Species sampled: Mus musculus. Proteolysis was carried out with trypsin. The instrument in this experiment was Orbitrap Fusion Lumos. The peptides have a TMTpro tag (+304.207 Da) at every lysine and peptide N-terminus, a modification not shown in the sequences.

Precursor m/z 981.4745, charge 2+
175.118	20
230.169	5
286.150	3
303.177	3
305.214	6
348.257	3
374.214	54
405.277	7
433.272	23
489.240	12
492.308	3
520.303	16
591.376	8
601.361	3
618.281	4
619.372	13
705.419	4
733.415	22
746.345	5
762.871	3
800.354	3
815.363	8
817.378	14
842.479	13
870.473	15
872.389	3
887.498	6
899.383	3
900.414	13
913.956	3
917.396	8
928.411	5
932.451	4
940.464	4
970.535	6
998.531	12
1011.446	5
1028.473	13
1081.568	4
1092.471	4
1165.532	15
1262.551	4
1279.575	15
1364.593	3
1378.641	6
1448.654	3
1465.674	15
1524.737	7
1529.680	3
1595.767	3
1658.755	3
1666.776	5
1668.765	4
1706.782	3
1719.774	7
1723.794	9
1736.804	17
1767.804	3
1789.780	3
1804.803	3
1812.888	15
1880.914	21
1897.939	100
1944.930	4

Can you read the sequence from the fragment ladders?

The neutral mass is 1960.934 Da for the 2+ precursor at m/z 981.4745.

y series, read from the C-terminus, beginning at water plus a proton (19.018):
y1 175.118: +156.100 = R
y2 303.177: +128.059 = Q
y3 374.214: +71.037 = A
y4 489.240: +115.026 = D
y5 618.281: +129.041 = E
y6 746.345: +128.064 = Q
y7 817.378: +71.033 = A
y9 1092.471: +275.093 = possibly M(+15.99) + Q
y 1529.680: +437.209 = a gap of unknown composition
Step from the last y ion to MH+: 432.26 = Q with the terminal +304.21

Starting from a proton (1.007), the b series reads from the N-terminus:
b1 433.272: +432.265 = Q with the terminal +304.21
b2 520.303: +87.031 = S
b3 619.372: +99.069 = V
b4 733.415: +114.043 = N
b5 870.473: +137.058 = H
b6 998.531: +128.058 = Q

Joining the ladders at b 998.531 and y 817.378: 147.04 = M(+15.99)

Assigned peptide QSVNHQM(+15.99)AQEDAQR, theoretical mass 1960.935 Da.

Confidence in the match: 99%
Identified fragments: y(3) (374.214); b(1) (433.272); b(4) (733.415); y(1) (175.118); b(2) (520.303); b(5) (870.473); y(13)-64 (1465.674); y(10)-64 (1165.532); y(11)-64 (1279.575); y(7) (817.378); b(3) (619.372); y(8)-64 (900.414); y(9)-64 (1028.473); a(5) (842.479); y(4) (489.240); b(6) (998.531); a(3) (591.376); a(1) (405.277); b(11)-64 (1524.737); a(6) (970.535); y(12)-64 (1378.641); intact tag (305.214); y(6) (746.345); b(7)-64 (1081.568); y(9) (1092.471); y(5) (618.281); a(4) (705.419); a(2) (492.308); b(3)-18 (601.361); y(2) (303.177); y(13) (1529.680); b(12)-64 (1595.767); y(2)-17 (286.150); y(7)-17 (800.354)